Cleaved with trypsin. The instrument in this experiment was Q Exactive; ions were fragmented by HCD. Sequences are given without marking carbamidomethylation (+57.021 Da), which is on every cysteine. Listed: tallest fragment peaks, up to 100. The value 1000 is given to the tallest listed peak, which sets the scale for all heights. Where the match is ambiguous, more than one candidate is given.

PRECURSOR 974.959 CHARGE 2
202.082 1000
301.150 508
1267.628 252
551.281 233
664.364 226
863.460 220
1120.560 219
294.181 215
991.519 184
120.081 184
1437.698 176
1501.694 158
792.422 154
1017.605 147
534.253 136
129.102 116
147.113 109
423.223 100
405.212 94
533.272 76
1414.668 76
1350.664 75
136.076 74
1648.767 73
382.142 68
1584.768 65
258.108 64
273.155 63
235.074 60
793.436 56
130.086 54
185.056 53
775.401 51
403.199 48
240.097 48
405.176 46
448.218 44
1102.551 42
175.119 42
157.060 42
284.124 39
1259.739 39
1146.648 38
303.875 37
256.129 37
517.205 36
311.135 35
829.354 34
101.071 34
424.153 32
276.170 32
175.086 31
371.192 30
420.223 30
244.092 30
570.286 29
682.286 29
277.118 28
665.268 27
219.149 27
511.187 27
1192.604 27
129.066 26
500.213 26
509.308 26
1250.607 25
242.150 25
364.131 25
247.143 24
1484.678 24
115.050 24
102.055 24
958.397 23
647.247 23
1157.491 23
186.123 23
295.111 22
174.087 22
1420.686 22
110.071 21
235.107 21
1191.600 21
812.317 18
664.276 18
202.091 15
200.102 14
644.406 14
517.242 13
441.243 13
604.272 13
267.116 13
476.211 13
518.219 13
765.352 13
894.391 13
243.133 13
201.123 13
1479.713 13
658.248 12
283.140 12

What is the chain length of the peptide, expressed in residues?
A total of 16 residues.

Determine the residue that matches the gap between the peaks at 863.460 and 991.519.
The separation is 128.059, consistent with glutamine (Q) at residue mass 128.059.

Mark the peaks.
147.113 is y1 +K; 294.181 is y2 +F; 423.223 is y3 +E; 551.281 is y4 +Q; 664.364 is y5 +I; 792.422 is y6 +Q; 863.460 is y7 +A; 991.519 is y8 +Q; 1120.560 is y9 +E; 1267.628 is y10 +F; 1414.668 is y11 +M[Oxidation]; 1501.694 is y12 +S; 1648.767 is y13 +F; 202.082 is b2 +SN; 301.150 is b3 +V; 448.218 is b4 +F; 682.286 is b6 +SM[Oxidation]; 829.354 is b7 +F; 958.397 is b8 +E; 1157.491 is b10 +QA; 129.102 is y1-H2O; 130.086 is y1-NH3; 276.170 is y2-H2O; 405.212 is y3-H2O; 533.272 is y4-H2O; 534.253 is y4-NH3; 775.401 is y6-NH3; 1102.551 is y9-H2O; 1250.607 is y10-NH3; 1350.664 is y11-CH4SO; 1437.698 is y12-CH4SO; 1484.678 is y12-NH3; 1584.768 is y13-CH4SO; 185.056 is b2-NH3; 283.140 is b3-H2O; 284.124 is b3-NH3; 517.242 is b5-H2O; 518.219 is b5-NH3; 664.276 is b6-H2O; 765.352 is b7-CH4SO; 894.391 is b8-CH4SO; 174.087 is a2; 273.155 is a3; 420.223 is a4; 200.102 is int QA; 219.149 is int VF-CO; 235.074 is int SM[Oxidation]; 235.107 is int FS; 240.097 is int EQ-H2O; 242.150 is int QI; 247.143 is int VF; 258.108 is int EQ; 267.116 is int M[Oxidation]F-CO; 277.118 is int FE; 295.111 is int M[Oxidation]F; 364.131 is int FSM[Oxidation]-H2O; 371.192 is int IQE; 382.142 is int FSM[Oxidation]; 405.176 is int FEQ; 424.153 is int M[Oxidation]FE; 441.243 is int QAQI; 476.211 is int FEQA; 511.187 is int SM[Oxidation]FE; 101.071 is imm Q; 102.055 is imm E; 120.081 is imm F

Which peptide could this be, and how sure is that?
SNVFSM[Oxidation]FEQAQIQEFK
Reliability: very high, 99%

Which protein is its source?
Myosin regulatory light chain 2, atrial isoform (MYL7, Q01449), residues 23 to 38.

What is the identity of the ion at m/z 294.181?
m/z 294.181 is assigned as y2, that is, the last 2 residues (FK), charge 1+.